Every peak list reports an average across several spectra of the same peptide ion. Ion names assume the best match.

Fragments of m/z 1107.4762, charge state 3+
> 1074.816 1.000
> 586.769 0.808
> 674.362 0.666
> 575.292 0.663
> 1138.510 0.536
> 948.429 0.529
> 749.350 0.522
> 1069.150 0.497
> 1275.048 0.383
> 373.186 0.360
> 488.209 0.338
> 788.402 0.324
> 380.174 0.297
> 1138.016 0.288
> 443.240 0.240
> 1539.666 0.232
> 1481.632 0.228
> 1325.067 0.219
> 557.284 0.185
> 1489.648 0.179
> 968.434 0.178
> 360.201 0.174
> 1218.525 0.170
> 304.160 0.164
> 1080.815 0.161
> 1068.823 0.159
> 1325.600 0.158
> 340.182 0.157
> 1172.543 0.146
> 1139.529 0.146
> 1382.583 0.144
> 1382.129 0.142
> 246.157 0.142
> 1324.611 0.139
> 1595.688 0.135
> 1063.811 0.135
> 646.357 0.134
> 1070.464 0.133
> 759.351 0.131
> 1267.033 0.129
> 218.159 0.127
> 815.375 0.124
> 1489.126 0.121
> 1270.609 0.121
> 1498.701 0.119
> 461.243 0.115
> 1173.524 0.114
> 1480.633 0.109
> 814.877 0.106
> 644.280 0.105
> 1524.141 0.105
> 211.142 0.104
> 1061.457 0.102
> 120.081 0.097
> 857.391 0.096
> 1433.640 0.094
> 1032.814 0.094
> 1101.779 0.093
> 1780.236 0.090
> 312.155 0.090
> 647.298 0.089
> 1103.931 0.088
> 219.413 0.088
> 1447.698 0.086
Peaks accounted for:
* 304.160 = y_2
* 1595.688 = y_13
* 1138.510 = y_18++
* 1267.033 = y_20++
* 246.157 = b_1
* 360.201 = b_2
* 461.243 = b_3
* 575.292 = b_4
* 674.362 = b_5
* 788.402 = b_6
* 948.429 = b_7
* 1447.698 = b_11
* 373.186 = y_3-H3PO4
* 488.209 = y_4-H3PO4
* 759.351 = y_6-H3PO4
* 380.174 = y_6-H3PO4++
* 1172.543 = y_10-H3PO4
* 586.769 = y_10-H3PO4++
* 644.280 = y_11-H3PO4++
* 1480.633 = y_12-H2O
* 1481.632 = y_12-NH3
* 749.350 = y_13-H3PO4++
* 814.877 = y_14-H3PO4++
* 968.434 = y_16-H3PO4++
* 1138.016 = y_19-H3PO4++
* 1275.048 = y_21-H3PO4++
* 1324.611 = y_22-H3PO4++
* 1489.126 = y_25-H3PO4++
* 443.240 = b_3-H2O
* 557.284 = b_4-H2O
* 1270.609 = b_10-NH3
* 218.159 = a_1
* 646.357 = a_5
* 1074.816 = p-H3PO4+++
* 1101.779 = p-NH3+++
* 211.142 = int. PI
* 340.182 = int. PIE
* 120.081 = F immonium
* 815.375 = y_14-H3PO4++ isotope
* 1489.648 = y_25-H3PO4++ isotope
Best candidate: [iTRAQ4plex]-TNTNVNC[Carbamidomethyl]PIEC[Carbamidomethyl]FMPLDVQADRDDS[Phospho]RE, 99%
Theoretical neutral mass: 3319.4067 Da | Share of listed intensity explained: 75% | Order taken from the database: I9-C11, F12-M13, P14-S24, R25-E26

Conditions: Material from Mus musculus was analysed. The spectra were recorded with HCD fragmentation.